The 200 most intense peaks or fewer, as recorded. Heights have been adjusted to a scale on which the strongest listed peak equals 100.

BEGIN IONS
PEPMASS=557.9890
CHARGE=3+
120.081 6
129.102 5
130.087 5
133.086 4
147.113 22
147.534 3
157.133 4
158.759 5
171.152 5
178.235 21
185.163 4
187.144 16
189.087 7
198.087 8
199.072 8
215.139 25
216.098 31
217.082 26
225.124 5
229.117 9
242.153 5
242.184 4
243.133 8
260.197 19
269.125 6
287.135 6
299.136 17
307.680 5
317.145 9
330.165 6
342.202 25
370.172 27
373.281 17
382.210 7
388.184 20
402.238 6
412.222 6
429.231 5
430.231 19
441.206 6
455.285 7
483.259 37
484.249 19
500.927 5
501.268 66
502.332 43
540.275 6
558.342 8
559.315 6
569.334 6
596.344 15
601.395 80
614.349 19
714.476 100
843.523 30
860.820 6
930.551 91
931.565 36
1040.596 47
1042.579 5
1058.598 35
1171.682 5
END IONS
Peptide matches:
- ITNTALQSELVEILK (0.99)
Mods: none
Monoisotopic mass: 1670.9455 Da
Error: -0.2 ppm
Backbone bonds with an ion: 12 of 14
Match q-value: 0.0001
Stretches of unproven order: I1-T2, N3-T4
Identified fragments: [(147.113, "y1"), (260.197, "y2"), (373.281, "y3"), (187.144, "y3++"), (502.332, "y4"), (601.395, "y5"), (714.476, "y6"), (843.523, "y7"), (930.551, "y8"), (1058.598, "y9"), (1171.682, "y10"), (215.139, "b2"), (430.231, "b4"), (501.268, "b5"), (614.349, "b6"), (129.102, "y1-H2O"), (130.087, "y1-NH3"), (242.184, "y2-H2O"), (1040.596, "y9-H2O"), (412.222, "b4-H2O"), (483.259, "b5-H2O"), (484.249, "b5-NH3"), (596.344, "b6-H2O"), (402.238, "a4"), (189.087, "int. SE-CO"), (198.087, "int. TN-H2O"), (199.072, "int. SE-H2O"), (216.098, "int. TN"), (217.082, "int. SE"), (225.124, "int. EL-H2O"), (229.117, "int. VE"), (243.133, "int. EL"), (269.125, "int. NTA-H2O"), (287.135, "int. NTA"), (299.136, "int. TNT-H2O"), (317.145, "int. TNT"), (330.165, "int. SEL"), (342.202, "int. ELV"), (388.184, "int. TNTA"), (455.285, "int. LVEI")]

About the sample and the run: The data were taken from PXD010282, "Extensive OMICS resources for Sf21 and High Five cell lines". The study's record names Spodoptera frugiperda and Trichoplusia ni. Experimental condition: strain: High Five; material: cells; extract: tryptic peptides, high pH reversed-phase prefractionated; method: MaxQuant Andromeda peak list, HCD FTMS. Enzyme: trypsin. Fragment peaks have been charge-reduced to 1+ wherever their charge could be determined.